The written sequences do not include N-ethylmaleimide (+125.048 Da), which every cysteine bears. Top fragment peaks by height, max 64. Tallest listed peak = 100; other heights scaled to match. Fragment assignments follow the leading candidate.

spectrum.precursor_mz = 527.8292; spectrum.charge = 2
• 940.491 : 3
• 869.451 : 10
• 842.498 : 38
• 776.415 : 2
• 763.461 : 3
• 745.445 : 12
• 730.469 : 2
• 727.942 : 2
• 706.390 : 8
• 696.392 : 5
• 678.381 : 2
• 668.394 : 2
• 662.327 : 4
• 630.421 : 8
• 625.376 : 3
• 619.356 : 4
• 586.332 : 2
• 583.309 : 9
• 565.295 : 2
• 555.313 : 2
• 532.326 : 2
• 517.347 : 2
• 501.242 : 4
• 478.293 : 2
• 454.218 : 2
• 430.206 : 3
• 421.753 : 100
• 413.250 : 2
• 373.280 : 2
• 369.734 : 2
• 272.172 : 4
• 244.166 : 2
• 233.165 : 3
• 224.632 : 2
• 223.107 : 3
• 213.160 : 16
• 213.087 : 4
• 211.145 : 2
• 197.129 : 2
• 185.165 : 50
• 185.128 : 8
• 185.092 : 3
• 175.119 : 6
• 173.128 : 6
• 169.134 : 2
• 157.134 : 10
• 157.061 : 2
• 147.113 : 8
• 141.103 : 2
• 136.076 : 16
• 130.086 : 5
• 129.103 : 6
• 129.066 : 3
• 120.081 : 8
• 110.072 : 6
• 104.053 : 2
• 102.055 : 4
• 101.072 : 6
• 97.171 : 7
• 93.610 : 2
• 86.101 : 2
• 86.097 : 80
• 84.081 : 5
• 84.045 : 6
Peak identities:
421.753 y8++
86.097 imm L/I
185.165 a2
842.498 y8
213.160 b2
745.445 y7
583.309 internal PDGSLL
147.113 y1
630.421 y6
129.103 y1-H2O
84.081 imm K-NH3
130.086 y1-NH3
213.087 internal PD
185.092 internal PD-CO
211.145 internal LP
373.280 y3
478.293 y9++
Match: VLPDGSLLIK
Certainty: 0.99
Calculated monoisotopic mass: 1053.6434 Da
Error: +0.4 ppm
Bond coverage: 6 of 9
Order not shown by the fragments: G5-L7

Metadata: Origin (species): Drosophila melanogaster. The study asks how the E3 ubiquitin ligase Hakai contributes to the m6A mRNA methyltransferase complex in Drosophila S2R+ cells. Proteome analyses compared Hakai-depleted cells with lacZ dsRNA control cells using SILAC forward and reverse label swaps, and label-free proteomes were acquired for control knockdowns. Conditions of this sample: strain: S2R+; material: cells; genotype: control knockdown (lacZ dsRNA). The protease here was trypsin. Setup: Q Exactive Plus, HCD.